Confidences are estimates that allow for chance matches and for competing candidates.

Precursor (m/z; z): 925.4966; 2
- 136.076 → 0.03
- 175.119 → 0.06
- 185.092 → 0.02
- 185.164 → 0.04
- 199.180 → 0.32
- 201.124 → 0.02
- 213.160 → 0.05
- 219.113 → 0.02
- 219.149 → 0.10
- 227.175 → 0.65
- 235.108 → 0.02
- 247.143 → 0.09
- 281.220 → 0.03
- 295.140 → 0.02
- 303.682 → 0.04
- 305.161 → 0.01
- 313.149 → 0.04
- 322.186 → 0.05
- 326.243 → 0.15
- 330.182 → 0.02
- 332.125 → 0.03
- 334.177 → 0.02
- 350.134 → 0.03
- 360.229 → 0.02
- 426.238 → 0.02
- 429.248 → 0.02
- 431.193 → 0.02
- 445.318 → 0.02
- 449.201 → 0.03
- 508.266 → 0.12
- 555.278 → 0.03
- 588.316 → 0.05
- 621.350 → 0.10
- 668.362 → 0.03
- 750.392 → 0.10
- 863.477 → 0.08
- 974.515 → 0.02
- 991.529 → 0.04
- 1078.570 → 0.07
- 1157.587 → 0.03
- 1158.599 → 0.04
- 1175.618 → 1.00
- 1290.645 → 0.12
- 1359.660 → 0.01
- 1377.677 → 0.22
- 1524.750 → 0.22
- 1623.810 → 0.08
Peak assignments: 175.119 = y1, 185.092 = int PS, 185.164 = int LV-CO, 199.180 = a2, 213.160 = int LV, 219.149 = int VF-CO, 227.175 = b2, 235.108 = int FS, 247.143 = int VF, 295.140 = int PSQ-H2O, 305.161 = y2-NH3, 313.149 = int PSQ, 322.186 = y2, 326.243 = b3, 332.125 = int FSD-H2O, 334.177 = int VFS, 350.134 = int FSD, 360.229 = int LVF, 449.201 = int VFSD, 508.266 = y3, 555.278 = int PSQIE, 588.316 = y9++, 621.350 = y4, 668.362 = int PSQIEI, 750.392 = y5, 863.477 = y6, 974.515 = y7-NH3, 991.529 = y7, 1078.570 = y8, 1158.599 = y9-NH3, 1175.618 = y9, 1290.645 = y10, 1359.660 = y11-H2O, 1377.677 = y11, 1524.750 = y12, 1623.810 = y13
Sequences that fit:
1. ILVFSDPSQIEIWFR (99%)
Mods: none
Elemental formula: C89H132N20O23
Calculated monoisotopic mass: 1848.9774 Da
Bonds covered: 13 of 14
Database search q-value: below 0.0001
Organism: Streptococcus mutans

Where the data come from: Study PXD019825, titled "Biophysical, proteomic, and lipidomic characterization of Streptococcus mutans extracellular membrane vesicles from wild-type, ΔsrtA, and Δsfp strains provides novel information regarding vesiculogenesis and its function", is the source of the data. Sample source (organism): Streptococcus mutans serotype C. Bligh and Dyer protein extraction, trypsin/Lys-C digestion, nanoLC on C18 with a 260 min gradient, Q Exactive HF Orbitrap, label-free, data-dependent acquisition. Conditions of this sample: material: cytoplasmic membrane; medium: Terleckyj defined medium; genotype: wild type. Digestion enzyme: trypsin. Instrument of acquisition: Q Exactive HF.